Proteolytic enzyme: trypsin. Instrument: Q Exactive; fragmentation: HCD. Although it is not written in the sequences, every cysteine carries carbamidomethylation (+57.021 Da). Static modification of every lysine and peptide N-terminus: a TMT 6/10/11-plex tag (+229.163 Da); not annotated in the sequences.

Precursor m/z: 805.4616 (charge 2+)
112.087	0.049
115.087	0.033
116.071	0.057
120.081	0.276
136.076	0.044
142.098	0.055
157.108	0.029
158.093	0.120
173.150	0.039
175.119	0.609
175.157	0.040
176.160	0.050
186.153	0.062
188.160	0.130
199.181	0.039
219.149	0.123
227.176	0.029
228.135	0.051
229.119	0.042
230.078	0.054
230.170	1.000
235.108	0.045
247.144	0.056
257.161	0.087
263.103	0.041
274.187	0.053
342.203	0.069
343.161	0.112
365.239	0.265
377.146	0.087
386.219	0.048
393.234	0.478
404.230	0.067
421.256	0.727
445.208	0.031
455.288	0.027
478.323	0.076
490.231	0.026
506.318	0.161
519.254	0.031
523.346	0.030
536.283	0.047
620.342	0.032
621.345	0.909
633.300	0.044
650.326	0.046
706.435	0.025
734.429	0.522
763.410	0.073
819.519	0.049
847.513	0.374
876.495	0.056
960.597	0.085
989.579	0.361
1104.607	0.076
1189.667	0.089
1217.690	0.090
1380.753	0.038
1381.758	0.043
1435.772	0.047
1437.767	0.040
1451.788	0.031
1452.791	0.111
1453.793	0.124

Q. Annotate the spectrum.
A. 112.087 (immonium R-NH3), 120.081 (immonium F), 136.076 (immonium Y), 157.108 (y1-H2O), 158.093 (y1-NH3), 175.119 (y1), 199.181 (int. LI-CO), 219.149 (int. FV-CO), 227.176 (int. LI), 228.135 (int. LN), 229.119 (int. LD), 230.078 (int. ND), 230.170 (whole tag), 235.108 (int. DF-CO), 247.144 (int. FV), 257.161 (y2-NH3), 263.103 (int. DF), 274.187 (y2), 342.203 (int. LDL), 343.161 (int. LND), 365.239 (a1), 377.146 (int. NDF), 393.234 (b1), 404.230 (y3-NH3), 421.256 (y3), 455.288 (int. LDLI), 478.323 (a2), 490.231 (int. LNDF), 506.318 (b2), 519.254 (y4-NH3), 536.283 (y4), 621.345 (b3), 633.300 (y5-NH3), 650.326 (y5), 706.435 (a4), 734.429 (b4), 763.410 (y6), 819.519 (a5), 847.513 (b5), 876.495 (y7), 960.597 (b6), 989.579 (y8), 1104.607 (y9), 1189.667 (b8), 1217.690 (y10)

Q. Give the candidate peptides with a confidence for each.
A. YLDLILNDFVR
How sure: 99%

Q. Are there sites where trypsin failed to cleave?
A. Missed cleavages: none.

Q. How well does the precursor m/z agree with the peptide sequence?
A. The calculated m/z equals 805.4612; accordingly, the error equals +0.5 ppm.

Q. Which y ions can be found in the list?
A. y1, y2, y3, y4, y5, y6, y7, y8, y9 and y10.

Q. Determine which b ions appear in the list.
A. b1, b2, b3, b4, b5, b6 and b8.